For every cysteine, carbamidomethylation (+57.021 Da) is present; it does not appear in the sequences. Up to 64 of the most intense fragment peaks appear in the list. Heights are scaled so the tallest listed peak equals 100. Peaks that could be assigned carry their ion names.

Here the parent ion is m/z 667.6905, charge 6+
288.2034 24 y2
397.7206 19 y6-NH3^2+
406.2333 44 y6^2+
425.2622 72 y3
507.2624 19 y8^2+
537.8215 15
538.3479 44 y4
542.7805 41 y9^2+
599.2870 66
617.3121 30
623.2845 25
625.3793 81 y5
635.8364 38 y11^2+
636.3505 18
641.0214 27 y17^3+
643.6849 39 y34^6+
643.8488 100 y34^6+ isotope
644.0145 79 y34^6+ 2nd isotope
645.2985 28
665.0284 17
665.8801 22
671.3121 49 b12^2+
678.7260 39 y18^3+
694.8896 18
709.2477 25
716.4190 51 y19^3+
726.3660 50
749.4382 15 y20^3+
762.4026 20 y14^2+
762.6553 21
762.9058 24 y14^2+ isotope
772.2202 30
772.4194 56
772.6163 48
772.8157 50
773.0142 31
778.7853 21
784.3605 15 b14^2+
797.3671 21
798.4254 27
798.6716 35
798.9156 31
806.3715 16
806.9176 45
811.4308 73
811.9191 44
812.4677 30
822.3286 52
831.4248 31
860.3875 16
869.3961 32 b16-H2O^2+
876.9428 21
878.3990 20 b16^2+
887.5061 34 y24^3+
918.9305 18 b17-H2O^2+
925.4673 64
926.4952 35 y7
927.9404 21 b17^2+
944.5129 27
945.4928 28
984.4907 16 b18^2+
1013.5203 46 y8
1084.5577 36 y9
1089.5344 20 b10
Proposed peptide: GSPESRLSFQHDPETSVLILRKPGVSVASDWSIHLR
Match probability: 90%
Elemental formula: C177H282N52O54
Explained intensity: 50%
Backbone bonds with an ion: 18 of 35
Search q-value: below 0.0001
Protein match: Neutral alpha-glucosidase AB (Ganab, Q8BHN3)
Protein positions: 909-944
Organism: Mus musculus
Observed mass: 4000.099 Da
Order not shown by the fragments: G1-S2, P3-Q10, H11-D12, P13-E14, T15-S16, L20-K22, P23-V25, S26-V27, L35-R36

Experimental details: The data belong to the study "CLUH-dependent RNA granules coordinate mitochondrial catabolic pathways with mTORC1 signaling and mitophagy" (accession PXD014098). Biological source: Mus musculus. Peptides were produced with trypsin as the protease. Fragmentation by HCD; spectra measured on Q Exactive.